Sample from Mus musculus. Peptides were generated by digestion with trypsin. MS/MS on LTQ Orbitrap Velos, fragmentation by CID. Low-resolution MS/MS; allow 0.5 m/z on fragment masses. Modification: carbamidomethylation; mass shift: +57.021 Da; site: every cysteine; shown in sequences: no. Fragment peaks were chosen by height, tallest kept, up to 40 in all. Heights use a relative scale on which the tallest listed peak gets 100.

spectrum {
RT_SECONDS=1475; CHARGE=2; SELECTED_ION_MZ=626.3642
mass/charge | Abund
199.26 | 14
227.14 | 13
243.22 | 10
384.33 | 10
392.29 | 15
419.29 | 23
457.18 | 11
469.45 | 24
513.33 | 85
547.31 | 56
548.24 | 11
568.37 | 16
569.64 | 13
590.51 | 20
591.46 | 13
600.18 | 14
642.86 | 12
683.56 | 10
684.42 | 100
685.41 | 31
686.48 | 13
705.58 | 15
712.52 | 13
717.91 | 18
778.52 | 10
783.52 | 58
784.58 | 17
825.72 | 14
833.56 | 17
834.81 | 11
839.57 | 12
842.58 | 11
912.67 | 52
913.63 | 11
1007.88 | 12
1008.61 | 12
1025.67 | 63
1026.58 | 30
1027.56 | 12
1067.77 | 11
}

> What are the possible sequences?
LILEVHQFSR(+10.01) [99%]

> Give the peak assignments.
a2	199.26
b2	227.14
y6++	392.29
y3	419.29
b4	469.45
y8++	513.33
y4	547.31
y4 iso1	548.24
b5	568.37
y5	684.42
y5 iso1	685.41
b6	705.58
y6	783.52
y6 iso1	784.58
b7	833.56
y7	912.67
y7 iso1	913.63
y8-NH3	1008.61
y8	1025.67
y8 iso1	1026.58
b9	1067.77

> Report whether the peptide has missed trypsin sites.
Missed cleavages: none.

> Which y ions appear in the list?
y3, y4, y5, y6, y7 and y8.

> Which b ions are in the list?
b2, b4, b5, b6, b7 and b9.